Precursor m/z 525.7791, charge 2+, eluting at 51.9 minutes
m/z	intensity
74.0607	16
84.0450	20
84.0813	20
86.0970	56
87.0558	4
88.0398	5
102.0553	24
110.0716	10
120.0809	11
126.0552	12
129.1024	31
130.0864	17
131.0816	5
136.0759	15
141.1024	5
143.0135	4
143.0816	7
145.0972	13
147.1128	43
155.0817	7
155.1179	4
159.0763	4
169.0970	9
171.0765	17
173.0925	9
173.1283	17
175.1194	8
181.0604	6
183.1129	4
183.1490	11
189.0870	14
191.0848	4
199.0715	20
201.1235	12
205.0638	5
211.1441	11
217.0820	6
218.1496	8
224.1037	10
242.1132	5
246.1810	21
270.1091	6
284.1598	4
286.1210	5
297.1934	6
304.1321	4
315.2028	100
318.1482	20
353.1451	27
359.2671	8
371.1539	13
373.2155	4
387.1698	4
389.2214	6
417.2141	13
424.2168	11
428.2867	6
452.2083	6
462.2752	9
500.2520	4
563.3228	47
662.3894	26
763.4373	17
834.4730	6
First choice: ESATVTCLVK
Probability: 0.99
Runners-up: nothing close
Modifications: none | Chemical formula: C44H79N11O16S | Calculated monoisotopic mass: 1049.5427 Da | Precursor error: +0.9 ppm | Explained intensity: 53% | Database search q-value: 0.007 | Observed mass: 1049.544 Da | Order taken from the database: E1-S2
Fragment assignments:
74.0607	16	Imm-T
84.0450	20	Imm-E-H2O
84.0813	20	Imm-K-NH3
86.0970	56	Imm-L/I
87.0558	4	?
88.0398	5	?
102.0553	24	a1
110.0716	10	?
120.0809	11	?
126.0552	12	?
129.1024	31	y1-H2O
130.0864	17	y1-NH3
131.0816	5	?
136.0759	15	?
141.1024	5	?
143.0135	4	?
143.0816	7	?
145.0972	13	?
147.1128	43	y1
155.0817	7	?
155.1179	4	?
159.0763	4	?
169.0970	9	?
171.0765	17	?
173.0925	9	?
173.1283	17	?
175.1194	8	?
181.0604	6	?
183.1129	4	?
183.1490	11	?
189.0870	14	a2
191.0848	4	?
199.0715	20	b2-H2O
201.1235	12	?
205.0638	5	?
211.1441	11	?
217.0820	6	b2
218.1496	8	?
224.1037	10	?
242.1132	5	?
246.1810	21	y2
270.1091	6	b3-H2O
284.1598	4	?
286.1210	5	int VTC-H2O
297.1934	6	?
304.1321	4	int VTC
315.2028	100	?
318.1482	20	int TCL
353.1451	27	?
359.2671	8	y3
371.1539	13	b4-H2O
373.2155	4	y7-H2O++
387.1698	4	?
389.2214	6	?
417.2141	13	int VTCL
424.2168	11	?
428.2867	6	?
452.2083	6	?
462.2752	9	y4
500.2520	4	?
563.3228	47	y5
662.3894	26	y6
763.4373	17	y7
834.4730	6	y8

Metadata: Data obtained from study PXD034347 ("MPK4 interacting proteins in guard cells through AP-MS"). Sample: Arabidopsis thaliana. Recorded for this sample: treatment: bait: anti-FLAG immunoprecipitation; extract: anti-FLAG immunoprecipitate. Proteins were cut into peptides with trypsin. These are HCD spectra acquired on Q Exactive.